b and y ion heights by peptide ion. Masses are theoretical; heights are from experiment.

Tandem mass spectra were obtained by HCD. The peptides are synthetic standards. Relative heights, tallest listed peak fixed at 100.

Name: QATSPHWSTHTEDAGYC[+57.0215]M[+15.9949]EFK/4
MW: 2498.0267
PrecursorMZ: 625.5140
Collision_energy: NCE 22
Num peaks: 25
147.113 34 y1
200.103 16 b2
294.181 24 y2
311.651 15 b6++
365.649 42 y5++
423.224 8 y3
447.180 43 y6++
475.691 20 y7++
493.548 11 b13+++
517.227 14 b14+++
536.234 15 b15+++
570.259 56 y4
590.589 7 b16+++
617.784 8 b11++
704.624 42 y17+++
730.290 100 y5
733.635 20 y18+++
767.318 71 y19+++
790.997 19 y20+++
803.848 19 b15++
893.353 14 y6
939.377 12 y15++
950.375 27 y7
1021.412 8 y8
1136.439 9 y9

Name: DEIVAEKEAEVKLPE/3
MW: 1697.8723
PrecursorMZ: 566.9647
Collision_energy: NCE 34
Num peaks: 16
148.060 33 y1
245.077 75 b2
245.113 100 y2
358.161 13 b3
358.197 8 y3
457.229 3 b4
486.292 4 y4
521.793 5 y9++
585.361 4 y5
586.314 4 y10++
621.832 15 y11++
671.367 18 y12++
714.403 4 y6
727.891 7 b13++
727.909 7 y13++
914.483 4 y8

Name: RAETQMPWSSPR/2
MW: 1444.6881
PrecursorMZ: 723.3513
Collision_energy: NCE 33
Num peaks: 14
175.119 76 y1
272.172 31 y2
357.188 25 b3
586.294 25 b5
717.335 88 b6
729.368 44 y6
860.408 20 y7
988.467 21 y8
1000.467 25 b8
1087.499 22 b9
1089.515 100 y9
1174.531 54 b10
1218.557 27 y10
1289.594 45 y11

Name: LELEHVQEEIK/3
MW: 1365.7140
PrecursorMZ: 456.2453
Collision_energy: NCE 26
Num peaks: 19
147.113 12 y1
243.134 34 b2
260.197 16 y2
311.663 1 b5++
389.239 2 y3
441.738 34 y7++
489.748 1 b8++
506.259 13 y8++
518.282 4 y4
562.801 100 y9++
610.812 1 b10++
622.320 2 b5
627.322 76 y10++
646.341 9 y5
745.409 8 y6
882.468 5 y7
978.489 2 b8
1011.511 2 y8
1107.532 2 b9

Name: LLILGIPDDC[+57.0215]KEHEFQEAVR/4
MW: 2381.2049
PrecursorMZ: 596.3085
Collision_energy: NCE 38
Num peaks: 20
175.119 33 y1
227.175 100 b2
274.187 4 y2
340.259 14 b3
345.224 15 y3
474.267 13 y4
508.251 7 y8++
587.262 41 y14+++
602.326 17 y5
636.820 6 y10++
716.836 24 y11++
749.394 34 y6
774.349 31 y12++
831.862 24 y13++
878.437 23 y7
880.389 89 y14++
965.442 7 y16++
1015.496 29 y8
1144.538 16 y9
1272.633 5 y10

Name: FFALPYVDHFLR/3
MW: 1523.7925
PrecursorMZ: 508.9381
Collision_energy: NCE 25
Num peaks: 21
175.119 1 y1
286.669 1 y4++
288.203 1 y2
295.144 14 b2
344.182 1 y5++
366.181 9 b3
393.716 1 y6++
435.271 1 y3
475.248 2 y7++
479.265 1 b4
523.775 100 y8++
572.330 3 y4
576.318 1 b5
580.317 13 y9++
615.835 30 y10++
687.357 5 y5
689.369 8 y11++
739.381 1 b6
786.426 5 y6
949.489 3 y7
1046.542 11 y8

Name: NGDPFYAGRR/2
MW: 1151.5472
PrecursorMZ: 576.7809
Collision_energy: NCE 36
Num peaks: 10
172.072 6 b2
175.119 10 y1
287.099 5 b3
311.675 2 y5++
385.209 1 y6++
433.735 100 y7++
459.279 3 y4
622.342 6 y5
769.410 1 y6
866.463 4 y7

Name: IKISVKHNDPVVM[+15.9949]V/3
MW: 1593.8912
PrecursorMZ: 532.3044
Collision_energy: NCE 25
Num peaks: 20
118.086 16 y1
242.186 9 b2
265.122 36 y2
355.270 3 b3
364.190 9 y3
403.766 1 b7++
442.302 1 b4
460.787 1 b8++
518.301 10 b9++
541.371 2 b5
560.311 3 y5
566.827 3 b10++
616.362 46 b11++
620.821 1 y11++
665.896 100 b12++
669.466 1 b6
677.363 8 y12++
739.413 42 b13++
741.411 2 y13++
1035.595 1 b9

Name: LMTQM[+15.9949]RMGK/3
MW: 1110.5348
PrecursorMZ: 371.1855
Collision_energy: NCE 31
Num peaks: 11
147.113 96 y1
204.134 24 y2
245.132 12 b2
335.175 12 y3
383.689 18 y6++
434.212 100 y7++
491.276 49 y4
499.733 40 y8++
638.311 75 y5
766.370 43 y6
867.418 24 y7